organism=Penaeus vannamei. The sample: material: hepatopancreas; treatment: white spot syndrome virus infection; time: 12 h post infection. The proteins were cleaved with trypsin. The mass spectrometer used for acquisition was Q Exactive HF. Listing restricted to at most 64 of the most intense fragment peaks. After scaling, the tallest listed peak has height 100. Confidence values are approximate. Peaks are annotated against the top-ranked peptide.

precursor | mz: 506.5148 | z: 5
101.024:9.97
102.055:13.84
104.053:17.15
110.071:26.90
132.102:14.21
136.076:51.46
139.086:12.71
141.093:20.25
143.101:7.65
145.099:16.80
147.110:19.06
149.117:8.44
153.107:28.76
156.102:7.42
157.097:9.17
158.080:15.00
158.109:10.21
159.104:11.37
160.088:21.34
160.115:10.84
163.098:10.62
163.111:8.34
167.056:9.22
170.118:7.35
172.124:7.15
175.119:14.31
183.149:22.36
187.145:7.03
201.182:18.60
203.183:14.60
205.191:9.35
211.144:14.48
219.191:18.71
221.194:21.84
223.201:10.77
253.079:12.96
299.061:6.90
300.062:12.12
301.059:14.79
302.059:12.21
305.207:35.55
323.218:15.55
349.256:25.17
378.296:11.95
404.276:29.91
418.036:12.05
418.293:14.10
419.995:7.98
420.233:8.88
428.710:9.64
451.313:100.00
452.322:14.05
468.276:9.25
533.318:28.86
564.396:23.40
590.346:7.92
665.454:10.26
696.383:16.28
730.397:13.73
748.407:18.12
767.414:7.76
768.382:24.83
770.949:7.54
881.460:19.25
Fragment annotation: 102.055: immonium E, 136.076: immonium Y, 305.207: cleaved tag, 404.276: b1, 451.313: y1, 533.318: b2, 564.396: y2, 696.383: b3, 767.414: b4, 770.949: b8++, 881.460: b5
Putative peptide: (itraq8)-VEYANVQK(itraq8)PILTIK(itraq8) (99%)
Modified residues: an iTRAQ 8-plex tag on the N-terminus, an iTRAQ 8-plex tag on K8 and an iTRAQ 8-plex tag on K14 | Chemical formula: C96[13C]21H198N27[15N]3O30 | Mass error: -5.1 ppm | Share of listed intensity explained: 32% | Backbone bonds with an ion: 8 of 13 | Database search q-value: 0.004 | Stretches of unproven order: V6-K8, P9-T12